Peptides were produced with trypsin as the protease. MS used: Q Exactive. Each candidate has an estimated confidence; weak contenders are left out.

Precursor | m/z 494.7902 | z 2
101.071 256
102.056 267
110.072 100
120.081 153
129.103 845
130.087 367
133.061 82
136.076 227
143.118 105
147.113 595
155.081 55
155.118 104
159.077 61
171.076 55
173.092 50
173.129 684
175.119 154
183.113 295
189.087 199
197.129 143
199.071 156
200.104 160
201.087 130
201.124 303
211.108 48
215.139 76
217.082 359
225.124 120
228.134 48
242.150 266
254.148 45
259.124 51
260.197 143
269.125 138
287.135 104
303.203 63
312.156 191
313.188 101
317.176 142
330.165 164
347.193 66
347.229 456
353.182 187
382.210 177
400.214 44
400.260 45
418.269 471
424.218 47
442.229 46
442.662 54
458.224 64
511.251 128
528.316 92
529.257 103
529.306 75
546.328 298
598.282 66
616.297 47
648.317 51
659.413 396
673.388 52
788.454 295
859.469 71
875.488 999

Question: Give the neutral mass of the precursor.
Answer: 987.566 Da = 2 × (m/z − 1.00728).

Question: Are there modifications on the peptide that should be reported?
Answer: None.

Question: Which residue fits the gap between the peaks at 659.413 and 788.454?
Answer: Spacing 129.041 -> glutamate (E), residue mass 129.043.

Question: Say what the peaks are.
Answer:
| m/z | ion |
|---|---|
| 147.113 | y1 +K |
| 260.197 | y2 +I |
| 347.229 | y3 +S |
| 418.269 | y4 +A |
| 546.328 | y5 +Q |
| 659.413 | y6 +L |
| 788.454 | y7 +E |
| 875.488 | y8 +S |
| 201.124 | b2 +IS |
| 330.165 | b3 +E |
| 129.103 | y1-H2O |
| 130.087 | y1-NH3 |
| 400.260 | y4-H2O |
| 528.316 | y5-H2O |
| 529.306 | y5-NH3 |
| 183.113 | b2-H2O |
| 312.156 | b3-H2O |
| 173.129 | a2 |
| 159.077 | internal AS |
| 189.087 | internal SE-CO |
| 199.071 | internal SE-H2O |
| 200.104 | internal QA |
| 217.082 | internal SE |
| 242.150 | internal LQ |
| 269.125 | internal QAS-H2O |
| 287.135 | internal QAS |
| 313.188 | internal LQA |
| 442.229 | internal ELQA |
| 458.224 | internal SELQ |
| 101.071 | imm(Q) |
| 102.056 | imm(E) |

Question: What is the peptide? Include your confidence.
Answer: ISELQASIK, probability 0.99

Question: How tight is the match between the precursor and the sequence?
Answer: From the calculated m/z, 494.7873, an error of +5.8 ppm follows.

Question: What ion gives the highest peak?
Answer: The ion y8 gives the peak at m/z 875.488; it corresponds to the last 8 residues (SELQASIK), charge 1+.

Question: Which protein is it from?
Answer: Uncharacterized protein (FUT82_10905, A0A0B7GVF9, Treponema phagedenis), residues 136 to 144.

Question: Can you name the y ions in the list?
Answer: y1, y2, y3, y4, y5, y6, y7 and y8.